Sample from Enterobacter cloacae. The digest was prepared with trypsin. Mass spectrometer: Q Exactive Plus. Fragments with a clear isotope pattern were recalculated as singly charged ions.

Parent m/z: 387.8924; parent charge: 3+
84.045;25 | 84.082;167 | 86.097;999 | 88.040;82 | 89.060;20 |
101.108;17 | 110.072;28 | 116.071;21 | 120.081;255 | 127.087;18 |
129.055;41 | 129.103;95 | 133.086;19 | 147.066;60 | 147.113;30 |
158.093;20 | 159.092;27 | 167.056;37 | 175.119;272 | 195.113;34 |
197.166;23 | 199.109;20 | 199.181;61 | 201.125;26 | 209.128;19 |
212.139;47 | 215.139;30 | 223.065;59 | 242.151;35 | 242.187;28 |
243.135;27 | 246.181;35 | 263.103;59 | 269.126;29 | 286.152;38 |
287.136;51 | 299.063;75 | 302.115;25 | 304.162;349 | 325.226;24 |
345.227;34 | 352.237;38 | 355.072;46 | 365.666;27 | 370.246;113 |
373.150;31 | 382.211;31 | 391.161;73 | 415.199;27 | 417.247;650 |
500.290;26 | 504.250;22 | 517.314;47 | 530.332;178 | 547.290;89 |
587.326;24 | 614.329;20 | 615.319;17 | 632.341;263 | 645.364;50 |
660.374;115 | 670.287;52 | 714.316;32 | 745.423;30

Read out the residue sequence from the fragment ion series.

Precursor neutral mass is 1160.655 Da (m/z 387.8924, charge state 3+).

y series (read from the C-terminus; start 19.018, water plus a proton):
y1 175.119: +156.101 = R
y2 304.162: +129.043 = E
y3 417.247: +113.085 = L/I
y4 530.332: +113.085 = L/I
y5 645.364: +115.032 = D
How far from the last y ion to MH+? 516.30 = an unresolved gap

b series, read from the N-terminus, starting from a proton (1.007):
b2 242.187: +241.180 = perhaps K + L/I (order unknown)
b3 370.246: +128.059 = Q
b4 517.314: +147.068 = F
b5 632.341: +115.027 = D
b6 745.423: +113.082 = L/I
Remaining mass between the last b ion and MH+ - H2O: 398.23 = an unresolved gap

Sequence with mass gaps: [gap 241.180]QFDLLER. L = Leu or Ile.

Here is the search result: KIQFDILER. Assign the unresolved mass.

Gap 241.180 -> KI (241.179)
Whole peptide: calculated 1160.655 Da, measured 1160.655.

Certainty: 99%
Assigned peaks:
mz,ion
84.045,immonium E-H2O
84.082,immonium K-NH3
86.097,immonium L/I
88.040,immonium D
101.108,a(1)
120.081,immonium F
158.093,y(1)-NH3
175.119,y(1)
209.128,y(3)++
215.139,int LE-CO
242.151,int IQ
242.187,b(2)
243.135,int LE
263.103,int FD
286.152,y(2)-H2O
287.136,y(2)-NH3
304.162,y(2)
352.237,b(3)-H2O
370.246,b(3)
391.161,int QFD
417.247,y(3)
500.290,b(4)-NH3
504.250,int IQFD
517.314,b(4)
530.332,y(4)
614.329,b(5)-H2O
615.319,b(5)-NH3
632.341,b(5)
645.364,y(5)
745.423,b(6)